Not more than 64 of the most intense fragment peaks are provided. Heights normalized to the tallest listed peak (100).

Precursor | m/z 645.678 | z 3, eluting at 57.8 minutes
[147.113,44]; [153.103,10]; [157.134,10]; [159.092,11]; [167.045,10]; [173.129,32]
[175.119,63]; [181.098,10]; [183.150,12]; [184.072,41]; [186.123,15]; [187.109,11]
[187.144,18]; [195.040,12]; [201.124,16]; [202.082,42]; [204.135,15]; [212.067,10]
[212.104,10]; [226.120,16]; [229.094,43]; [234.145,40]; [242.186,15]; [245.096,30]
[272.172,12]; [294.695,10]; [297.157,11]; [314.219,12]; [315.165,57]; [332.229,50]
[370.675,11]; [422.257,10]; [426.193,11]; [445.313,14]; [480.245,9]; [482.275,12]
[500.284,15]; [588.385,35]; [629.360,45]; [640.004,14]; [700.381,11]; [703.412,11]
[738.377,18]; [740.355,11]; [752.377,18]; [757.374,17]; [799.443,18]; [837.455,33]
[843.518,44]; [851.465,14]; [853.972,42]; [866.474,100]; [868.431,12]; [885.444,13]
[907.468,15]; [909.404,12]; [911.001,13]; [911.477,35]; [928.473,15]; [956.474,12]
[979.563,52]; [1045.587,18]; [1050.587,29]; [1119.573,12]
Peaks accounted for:
| m/z | ion |
|---|---|
| 147.11 | y1 |
| 234.15 | y2 |
| 588.39 | y5 |
| 294.70 | y5^2 |
| 703.41 | y6 |
| 866.47 | y7 |
| 979.56 | y8 |
| 1050.59 | y9 |
| 853.97 | y14^2 |
| 911.00 | y15^2 |
| 229.09 | b2 |
| 315.17 | b5^2 |
| 757.37 | b6 |
| 885.44 | b7 |
| 956.47 | b8 |
| 752.38 | b12^2 |
| 212.07 | b2-NH3 |
| 740.36 | b6-NH3 |
| 370.68 | b6-NH3^2 |
| 928.47 | a8 |
| 640.00 | p-NH3^3 |
| 187.11 | internal VS |
| 226.12 | internal PQ |
Sequences that fit:
#1 NNFRPQQALYDRVVSK | very high, 99%
Elemental formula: C85H135N27O25 | Theoretical neutral mass: 1934.0122 Da | Share of listed intensity explained: 43% | Bond coverage: 12 of 15 | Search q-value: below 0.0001 | Species: Equus caballus | Precursor neutral mass: 1934.012 Da

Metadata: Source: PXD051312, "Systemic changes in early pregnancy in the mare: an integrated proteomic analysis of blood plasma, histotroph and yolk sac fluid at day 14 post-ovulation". The sample is from Equus caballus. The peptides result from digestion with trypsin. Method used for fragmentation: HCD.